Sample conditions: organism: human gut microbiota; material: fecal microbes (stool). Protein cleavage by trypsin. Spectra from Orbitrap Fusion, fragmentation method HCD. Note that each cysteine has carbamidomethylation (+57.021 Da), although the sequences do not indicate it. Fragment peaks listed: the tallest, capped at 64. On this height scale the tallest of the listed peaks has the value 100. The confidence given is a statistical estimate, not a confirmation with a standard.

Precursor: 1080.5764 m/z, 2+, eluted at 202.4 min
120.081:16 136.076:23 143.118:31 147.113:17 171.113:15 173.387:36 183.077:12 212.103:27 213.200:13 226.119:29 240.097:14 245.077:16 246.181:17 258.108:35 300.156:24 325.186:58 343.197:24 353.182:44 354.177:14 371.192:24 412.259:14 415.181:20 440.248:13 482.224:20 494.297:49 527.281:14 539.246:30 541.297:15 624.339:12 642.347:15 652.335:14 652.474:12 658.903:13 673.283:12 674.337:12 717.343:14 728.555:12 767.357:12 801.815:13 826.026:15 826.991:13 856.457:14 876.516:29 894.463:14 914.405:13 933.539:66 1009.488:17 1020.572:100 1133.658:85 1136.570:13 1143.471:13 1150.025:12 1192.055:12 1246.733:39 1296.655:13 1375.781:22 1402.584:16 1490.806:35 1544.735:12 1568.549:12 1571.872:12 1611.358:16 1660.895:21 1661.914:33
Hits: {"EAGIEGLDEILSGPTAITFVK": "secure, 99%"}
Modified residues: none | Monoisotopic mass: 2159.1362 Da | Precursor mass error: +1.0 ppm | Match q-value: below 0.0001 | Order not shown by the fragments: E1-G3, E5-L7, P14-I17, T18-F19
Ion assignments:
* 120.081 = imm(F)
* 143.118 = GI-28 internal
* 147.113 = y_1
* 171.113 = GI internal
* 183.077 = b_2-18
* 240.097 = b_3-18
* 245.077 = DE internal
* 246.181 = y_2
* 258.108 = b_3
* 300.156 = GIE internal
* 343.197 = a_4
* 353.182 = b_4-18
* 371.192 = b_4
* 415.181 = EGLD internal
* 482.224 = b_5-18
* 494.297 = y_4
* 539.246 = b_6-18
* 652.335 = b_7-18
* 767.357 = b_8-18
* 876.516 = y_8
* 914.405 = b_9
* 933.539 = y_9
* 1009.488 = b_10-18
* 1020.572 = y_10
* 1133.658 = y_11
* 1246.733 = y_12
* 1375.781 = y_13
* 1490.806 = y_14